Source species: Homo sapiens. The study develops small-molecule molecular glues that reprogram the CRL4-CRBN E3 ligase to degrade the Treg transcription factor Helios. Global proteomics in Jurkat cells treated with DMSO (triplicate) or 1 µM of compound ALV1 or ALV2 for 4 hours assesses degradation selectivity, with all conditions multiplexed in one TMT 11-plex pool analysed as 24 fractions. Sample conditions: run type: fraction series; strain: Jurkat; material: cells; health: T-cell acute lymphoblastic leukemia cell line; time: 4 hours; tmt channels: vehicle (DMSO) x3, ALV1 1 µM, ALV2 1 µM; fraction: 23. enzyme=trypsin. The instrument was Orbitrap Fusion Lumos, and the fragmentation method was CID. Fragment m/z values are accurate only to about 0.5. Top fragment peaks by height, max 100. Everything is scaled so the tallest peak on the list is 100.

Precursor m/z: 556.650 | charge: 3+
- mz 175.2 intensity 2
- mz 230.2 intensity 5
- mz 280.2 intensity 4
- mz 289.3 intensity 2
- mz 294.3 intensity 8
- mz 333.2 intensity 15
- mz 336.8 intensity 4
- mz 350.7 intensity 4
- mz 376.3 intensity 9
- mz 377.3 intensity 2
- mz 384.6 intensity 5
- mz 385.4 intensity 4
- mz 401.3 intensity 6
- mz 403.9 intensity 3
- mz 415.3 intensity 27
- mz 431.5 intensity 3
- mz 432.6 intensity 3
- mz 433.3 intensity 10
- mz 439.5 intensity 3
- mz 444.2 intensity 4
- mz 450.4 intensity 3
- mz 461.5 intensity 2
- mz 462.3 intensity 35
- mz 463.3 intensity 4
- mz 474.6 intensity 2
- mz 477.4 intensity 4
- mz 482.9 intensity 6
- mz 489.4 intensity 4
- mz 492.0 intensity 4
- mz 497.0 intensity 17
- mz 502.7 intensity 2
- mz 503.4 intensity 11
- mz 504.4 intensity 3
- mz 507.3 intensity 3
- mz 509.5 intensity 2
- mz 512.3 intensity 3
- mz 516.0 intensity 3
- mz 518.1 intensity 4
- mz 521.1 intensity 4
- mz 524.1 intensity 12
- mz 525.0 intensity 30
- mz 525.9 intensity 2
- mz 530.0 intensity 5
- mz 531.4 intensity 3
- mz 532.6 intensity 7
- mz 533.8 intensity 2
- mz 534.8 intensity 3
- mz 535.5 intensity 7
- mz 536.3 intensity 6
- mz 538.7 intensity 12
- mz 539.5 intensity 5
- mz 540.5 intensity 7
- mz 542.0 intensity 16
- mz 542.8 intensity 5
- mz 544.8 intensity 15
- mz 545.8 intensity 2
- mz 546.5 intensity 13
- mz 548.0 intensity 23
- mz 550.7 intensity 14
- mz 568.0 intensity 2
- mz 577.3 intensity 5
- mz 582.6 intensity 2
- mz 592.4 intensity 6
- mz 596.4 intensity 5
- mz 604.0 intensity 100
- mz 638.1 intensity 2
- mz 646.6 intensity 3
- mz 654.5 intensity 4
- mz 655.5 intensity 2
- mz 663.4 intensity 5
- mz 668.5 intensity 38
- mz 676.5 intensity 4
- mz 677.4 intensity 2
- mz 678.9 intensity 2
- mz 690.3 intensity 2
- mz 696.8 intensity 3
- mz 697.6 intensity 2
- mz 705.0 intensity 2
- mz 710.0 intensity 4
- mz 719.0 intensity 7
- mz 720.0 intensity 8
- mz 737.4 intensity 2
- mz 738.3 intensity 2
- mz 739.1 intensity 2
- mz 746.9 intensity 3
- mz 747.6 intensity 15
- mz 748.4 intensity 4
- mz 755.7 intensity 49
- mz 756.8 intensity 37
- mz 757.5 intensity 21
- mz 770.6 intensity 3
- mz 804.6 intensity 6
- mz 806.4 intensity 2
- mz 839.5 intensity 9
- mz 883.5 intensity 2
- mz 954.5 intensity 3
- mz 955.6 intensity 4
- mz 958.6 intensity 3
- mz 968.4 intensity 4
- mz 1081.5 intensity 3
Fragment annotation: 604.0 b6^2 | 668.5 b7^2 | 462.3 y4 | 415.3 b3^2 | 497.0 b4^2 | 747.6 b9^2 | 333.2 y3 | 550.7 parent-H2O^3 | 546.5 b5^2 | 839.5 y7 | 294.3 b1^2 | 577.3 y5 | 968.4 y8 | 463.3 y4 iso1 | 676.5 y6 | 1081.5 y9 | 677.4 y6 iso1 | 175.2 y1
Assignment: (tmt)-K(tmt)IEYVDETGR
Confidence in the match: confident, 99%
Modifications: a TMT 6/10/11-plex tag on the N-terminus and a TMT 6/10/11-plex tag on K1
Monoisotopic mass: 1666.9296 Da
Intensity explained: 39%
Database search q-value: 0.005
From protein: U4/U6.U5 tri-snRNP-associated protein 1 (SART1, O43290)
Residues: 709-718
Observed mass: 1666.928 Da
Order not fixed by the main ion series: T8-G9